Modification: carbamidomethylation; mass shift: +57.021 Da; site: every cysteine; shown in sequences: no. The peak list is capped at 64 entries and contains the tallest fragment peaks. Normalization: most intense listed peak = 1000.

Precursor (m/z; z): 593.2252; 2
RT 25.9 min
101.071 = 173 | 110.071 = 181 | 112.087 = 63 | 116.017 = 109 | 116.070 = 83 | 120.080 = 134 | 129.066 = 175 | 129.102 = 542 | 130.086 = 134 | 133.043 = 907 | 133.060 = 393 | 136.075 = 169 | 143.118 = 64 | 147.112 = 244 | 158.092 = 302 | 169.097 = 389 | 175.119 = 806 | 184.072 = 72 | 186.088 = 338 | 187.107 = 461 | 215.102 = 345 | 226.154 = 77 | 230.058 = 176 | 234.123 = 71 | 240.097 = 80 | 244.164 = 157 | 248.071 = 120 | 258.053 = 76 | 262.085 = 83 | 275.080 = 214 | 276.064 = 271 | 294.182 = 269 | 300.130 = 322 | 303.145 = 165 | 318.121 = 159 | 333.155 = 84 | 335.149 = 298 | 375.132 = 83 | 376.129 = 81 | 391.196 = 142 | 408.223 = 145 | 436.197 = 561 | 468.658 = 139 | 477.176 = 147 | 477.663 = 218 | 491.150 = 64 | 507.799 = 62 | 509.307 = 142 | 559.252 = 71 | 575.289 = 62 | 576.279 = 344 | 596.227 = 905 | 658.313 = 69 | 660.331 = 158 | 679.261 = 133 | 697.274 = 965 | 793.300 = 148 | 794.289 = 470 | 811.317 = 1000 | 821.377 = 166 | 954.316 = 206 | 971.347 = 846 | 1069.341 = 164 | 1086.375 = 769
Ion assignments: 175.119 [y1 +R] | 335.149 [y2 +C] | 436.197 [y3 +T] | 596.227 [y4 +C] | 697.274 [y5 +T] | 811.317 [y6 +N] | 971.347 [y7 +C] | 1086.375 [y8 +D] | 215.102 [b2 +VD] | 375.132 [b3 +C] | 158.092 [y1-NH3] | 318.121 [y2-NH3] | 679.261 [y5-H2O] | 793.300 [y6-H2O] | 794.289 [y6-NH3] | 954.316 [y7-NH3] | 477.176 [y7-H2O++] | 477.663 [y7-NH3++] | 1069.341 [y8-NH3] | 187.107 [a2] | 248.071 [internal-DC-CO] | 262.085 [internal-TC] | 275.080 [internal-CN] | 276.064 [internal-DC] | 376.129 [internal-CNT] | 112.087 [immonium R-NH3] | 133.043 [immonium C(cam)]
Call: VDCNTCTCR [0.99]
PTMs: only the fixed ones; Formula: C42H72N16O18S3; Theoretical neutral mass: 1184.4373 Da; Mass error: -1.2 ppm; Source protein: Mucin-5B (MUC5B, Q9HC84); Residues: 872-880; Species: Homo sapiens

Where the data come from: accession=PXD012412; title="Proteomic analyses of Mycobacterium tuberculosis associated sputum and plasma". Organisms in this study: Mycobacterium tuberculosis and Homo sapiens. Experimental condition: extract: FASP tryptic digest. Peptides were generated by digestion with trypsin. The spectra come from Q Exactive, and fragmentation was by HCD.